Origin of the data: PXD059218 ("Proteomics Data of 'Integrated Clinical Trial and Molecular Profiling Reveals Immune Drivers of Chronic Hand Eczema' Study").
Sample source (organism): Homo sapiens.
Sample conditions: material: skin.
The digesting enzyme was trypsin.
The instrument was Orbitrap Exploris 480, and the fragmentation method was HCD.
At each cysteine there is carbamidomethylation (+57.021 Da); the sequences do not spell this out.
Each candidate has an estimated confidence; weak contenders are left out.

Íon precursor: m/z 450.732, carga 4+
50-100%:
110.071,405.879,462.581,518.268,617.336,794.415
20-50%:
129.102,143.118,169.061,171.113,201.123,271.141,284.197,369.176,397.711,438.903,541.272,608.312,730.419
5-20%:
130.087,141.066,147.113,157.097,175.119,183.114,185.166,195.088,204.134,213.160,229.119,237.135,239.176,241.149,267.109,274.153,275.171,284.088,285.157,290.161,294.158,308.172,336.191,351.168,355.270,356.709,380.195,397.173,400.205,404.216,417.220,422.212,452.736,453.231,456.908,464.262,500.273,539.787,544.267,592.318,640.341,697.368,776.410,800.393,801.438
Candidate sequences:
- EGDIAVHGVQPGVHEAGK: 99%
Mods: none; Formula: C77H122N24O26; Explained intensity: 58%; Bonds covered: 13 of 17; Source protein: Suprabasin (SBSN, Q6UWP8); Protein positions: 436-453; Neutral mass: 1798.899 Da
Marked peaks: 110.071 = Imm-H; 129.102 = y1-18; 130.087 = y1-17; 147.113 = y1; 157.097 = internal-GV; 169.061 = b2-18; 195.088 = internal-HG; 201.123 = internal-DI-28; 204.134 = y2; 229.119 = internal-DI; 237.135 = internal-VH; 267.109 = internal-HE; 271.141 = y5^2; 275.171 = y3; 284.088 = b3-18; 285.157 = internal-GVQ; 294.158 = internal-VHG; 308.172 = internal-AVH; 397.173 = b4-18; 397.711 = y8^2; 404.216 = y4; 405.879 = y12^3; 422.212 = internal-HGVQ; 438.903 = y13^3; 452.736 = y9-18^2; 453.231 = y9-17^2; 462.581 = y14^3; 500.273 = y15^3; 539.787 = y11^2; 541.272 = y5; 608.312 = y12^2; 640.341 = y6; 697.368 = y7; 776.410 = y8-18; 794.415 = y8
Probable co-eluting peptide: VALVTGANR, charge 2, m/z 450.77; its peaks: 171.113 = b2; 175.119 = y1; 284.197 = b3; 417.220 = y4; 518.268 = y5; 617.336 = y6; 730.419 = y7